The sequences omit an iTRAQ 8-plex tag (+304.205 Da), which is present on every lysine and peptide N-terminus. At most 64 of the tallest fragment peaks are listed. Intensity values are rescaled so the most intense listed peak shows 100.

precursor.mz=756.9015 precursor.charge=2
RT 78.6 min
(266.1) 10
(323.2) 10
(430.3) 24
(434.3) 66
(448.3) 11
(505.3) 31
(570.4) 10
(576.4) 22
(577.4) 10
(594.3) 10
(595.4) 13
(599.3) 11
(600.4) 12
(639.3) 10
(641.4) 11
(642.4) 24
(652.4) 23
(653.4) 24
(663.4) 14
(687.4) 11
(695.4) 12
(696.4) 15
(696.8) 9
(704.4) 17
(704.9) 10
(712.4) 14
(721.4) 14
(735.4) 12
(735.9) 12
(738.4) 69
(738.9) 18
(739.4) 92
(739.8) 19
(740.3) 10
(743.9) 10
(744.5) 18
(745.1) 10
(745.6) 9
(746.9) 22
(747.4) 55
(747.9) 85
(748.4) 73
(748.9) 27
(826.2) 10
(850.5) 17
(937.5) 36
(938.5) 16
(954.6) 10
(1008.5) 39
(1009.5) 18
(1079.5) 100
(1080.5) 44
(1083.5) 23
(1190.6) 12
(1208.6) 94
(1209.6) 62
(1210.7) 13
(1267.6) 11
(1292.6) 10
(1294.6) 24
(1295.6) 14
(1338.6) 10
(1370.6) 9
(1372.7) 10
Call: EAASYQEALAR, probability 0.99
Formula: C58[13C]7H105N18[15N]O22
Explained intensity: 37%
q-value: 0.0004
From protein: Glial fibrillary acidic protein (GFAP, P14136)
Protein's organism: Homo sapiens
Precursor neutral mass: 1511.788 Da
Ions assigned: 430.3 (y4), 434.3 (b1), 505.3 (b2), 576.4 (b3), 577.4 (b3 isotope), 663.4 (b4), 687.4 (y6), 747.9 (precursor-H2O++), 850.5 (y7), 937.5 (y8), 938.5 (y8 isotope), 954.6 (b6), 1008.5 (y9), 1009.5 (y9 isotope), 1079.5 (y10), 1080.5 (y10 isotope), 1083.5 (b7), 1267.6 (b9), 1338.6 (b10)

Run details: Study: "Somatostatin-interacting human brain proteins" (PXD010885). Sample species: Homo sapiens. Affinity capture interactome study identifying human brain proteins that bind somatostatin. Biotinylated SST28, SST14 and a truncated control peptide (SST14Δ7–10) were used as baits on streptavidin beads with frontal lobe extracts from three non-dementia brains; eluates were iTRAQ 8-plex labelled and pooled for relative quantitation. The sample: material: brain frontal lobe extract; clinical group: non-dementia postmortem; extract: streptavidin affinity capture eluate with biotinylated somatostatin peptide baits; mixed baits: SST28, SST14, SST14Δ7–10 control. The digest was prepared with trypsin. Instrument: Orbitrap Fusion ETD; fragmentation: CID. Fragment masses are of low resolution, good to about 0.5 m/z.